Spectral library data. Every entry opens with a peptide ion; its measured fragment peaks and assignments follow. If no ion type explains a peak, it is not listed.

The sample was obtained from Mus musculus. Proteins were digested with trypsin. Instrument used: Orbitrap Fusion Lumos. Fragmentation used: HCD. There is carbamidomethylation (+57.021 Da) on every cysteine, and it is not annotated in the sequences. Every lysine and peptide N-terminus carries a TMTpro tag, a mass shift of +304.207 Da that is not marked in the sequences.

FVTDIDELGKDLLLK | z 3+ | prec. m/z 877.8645
305.213:36 intact tag
451.320:98 y1
452.283:100 b1
551.352:45 b2
564.402:49 y2
767.425:66 b4
921.515:49 b11^2
995.542:40 b6
1034.596:68 b13^2
1091.130:43 b14^2
Estimated confidence: 0.99

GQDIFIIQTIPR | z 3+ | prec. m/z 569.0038
120.081:59 Imm-F
175.119:9 y1
233.165:7 int. IF-28
242.150:8 int. IQ
255.146:20 y2-17
261.159:4 int. IF
272.172:27 y2
298.679:5 y5-18^2
305.214:4 intact tag
325.186:8 int. IQT-18
343.198:6 int. IQT
355.223:3 y6-18^2
362.236:4 b1
385.257:10 y3
486.304:35 y4
490.295:13 b2
596.353:6 y5-18
597.337:7 y5-17
605.322:100 b3
614.362:46 y5
690.411:6 a4
709.439:4 y6-18
718.406:63 b4
727.448:52 y6
837.481:7 a5
840.529:27 y7
865.474:57 b5
978.555:16 b6
987.599:25 y8
Estimated confidence: 0.99

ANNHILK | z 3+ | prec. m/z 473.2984
110.071:80 Imm-H
223.156:2 int. HI-28
251.150:2 int. HI
305.215:8 intact tag
348.257:2 a1
362.196:2 b4-18^2
362.689:8 b4-17^2
371.202:29 b4^2
376.252:7 b1
407.778:2 y4^2
419.232:1 b5-17^2
427.745:2 b5^2
451.321:37 y1
462.301:2 a2
490.295:18 b2
564.405:70 y2
576.343:13 a3
587.312:2 b3-17
604.339:100 b3
677.490:15 y3
713.403:6 a4
724.370:7 b4-17
741.398:11 b4
854.482:1 b5
Estimated confidence: 0.99

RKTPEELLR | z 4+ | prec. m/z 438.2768
112.087:9 Imm-R-17
158.092:17 y1-17
175.119:100 y1
271.176:22 y2-17
288.203:11 y2
305.215:44 intact tag
356.147:8 int. PEE
378.717:12 y6^2
401.287:30 y3
450.608:22 b6^3
489.323:17 b3-17^2
525.991:11 b8^3
530.330:25 y4
641.362:8 y5-18
659.370:11 y5
675.409:12 b6^2
756.427:45 y6
857.475:11 y7
Estimated confidence: 0.99